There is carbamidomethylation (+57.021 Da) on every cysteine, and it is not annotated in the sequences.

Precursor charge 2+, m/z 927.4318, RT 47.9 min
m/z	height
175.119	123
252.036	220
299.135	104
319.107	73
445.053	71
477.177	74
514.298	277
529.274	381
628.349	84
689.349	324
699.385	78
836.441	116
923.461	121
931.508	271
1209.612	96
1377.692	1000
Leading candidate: TGCSAPANTASHANPIER 99%
Elemental formula: C74H120N26O28S
Error: +0.2 ppm
Bonds covered: 9 of 17
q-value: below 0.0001
Protein: Cytochrome P450 (PA3331, Q9HYR4)
Location: 398-415
Organism: Pseudomonas aeruginosa
Order not fixed by the main ion series: T1-C3, S4-A5, P6-A7, N8-A10, P15-E17
Identified fragments:
| m/z | ion |
|---|---|
| 175.119 | y1 |
| 514.298 | y4 |
| 628.349 | y5 |
| 699.385 | y6 |
| 836.441 | y7 |
| 923.461 | y8 |
| 1209.612 | y11 |
| 1377.692 | y13 |
| 689.349 | y13++ |
| 319.107 | b3 |
| 477.177 | b5 |

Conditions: In terms of species, the sample is from Pseudomonas aeruginosa PAO1. Protease for the digest: trypsin. What were the spectra measured on? Q Exactive.